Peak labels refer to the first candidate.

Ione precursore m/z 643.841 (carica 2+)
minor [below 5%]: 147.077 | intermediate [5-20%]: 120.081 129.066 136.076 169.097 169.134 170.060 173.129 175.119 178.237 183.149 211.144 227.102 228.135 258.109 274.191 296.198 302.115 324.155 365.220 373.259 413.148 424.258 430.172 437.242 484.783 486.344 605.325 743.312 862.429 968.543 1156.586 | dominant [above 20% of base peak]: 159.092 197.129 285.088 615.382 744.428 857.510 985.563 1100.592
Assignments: 175.119 y1 +R, 274.191 y2 +V, 373.259 y3 +V, 486.344 y4 +I, 615.382 y5 +E, 744.428 y6 +E, 857.510 y7 +I, 985.563 y8 +Q, 1100.592 y9 +D, 302.115 b2 +WD, 430.172 b3 +Q, 968.543 y8-NH3, 484.783 y8-NH3++, 413.148 b3-NH3, 159.092 W immonium
Proposed sequence: WDQIEEIVVR (99%)
Modifications: none
Molecular formula: C58H91N15O18
Calculated mass: 1285.6667 Da
Share of listed intensity explained: 64%
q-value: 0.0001
Taxon: Trichoplusia ni
Order not fixed by the main ion series: none

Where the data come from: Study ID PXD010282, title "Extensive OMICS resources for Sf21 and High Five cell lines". Species in the dataset: Spodoptera frugiperda and Trichoplusia ni. The sample: strain: High Five; material: cells; extract: tryptic peptides, high pH reversed-phase prefractionated; method: MaxQuant Andromeda peak list, HCD FTMS. Proteolysis: trypsin. The software merged each recognised isotope cluster into one peak at charge 1.